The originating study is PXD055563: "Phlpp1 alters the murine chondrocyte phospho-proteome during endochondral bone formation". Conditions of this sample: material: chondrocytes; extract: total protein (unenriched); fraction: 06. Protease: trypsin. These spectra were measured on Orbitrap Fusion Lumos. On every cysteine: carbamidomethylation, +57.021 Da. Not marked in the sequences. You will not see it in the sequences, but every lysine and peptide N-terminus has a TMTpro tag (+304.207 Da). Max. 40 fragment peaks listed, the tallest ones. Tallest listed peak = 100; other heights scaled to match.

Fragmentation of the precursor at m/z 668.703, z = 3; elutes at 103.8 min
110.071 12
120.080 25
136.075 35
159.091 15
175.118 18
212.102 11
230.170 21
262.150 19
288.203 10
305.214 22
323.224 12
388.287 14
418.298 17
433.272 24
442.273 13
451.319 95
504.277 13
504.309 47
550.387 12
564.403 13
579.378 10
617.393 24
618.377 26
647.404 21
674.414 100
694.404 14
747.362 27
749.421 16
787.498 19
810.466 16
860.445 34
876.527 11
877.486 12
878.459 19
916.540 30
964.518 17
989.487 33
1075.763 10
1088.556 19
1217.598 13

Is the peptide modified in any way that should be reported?
No.

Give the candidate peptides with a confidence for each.
1. QAIGIEVELNEIESR (prob. 99%)

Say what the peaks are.
674.414,b(4)
504.309,b(2)
860.445,y(7)
989.487,y(8)
916.540,b(6)
747.362,y(6)
433.272,b(1)
617.393,b(3)
305.214,intact tag
1088.556,y(9)
787.498,b(5)
262.150,y(2)
175.118,y(1)
1217.598,y(10)
504.277,y(4)
Likely also present: IAEMEYSGANSIFLR (3+, m/z 669.02): y(2) 288.203, b(3) 618.377, b(4) 749.421, y(8) 877.486, b(5) 878.459, y(9) 964.518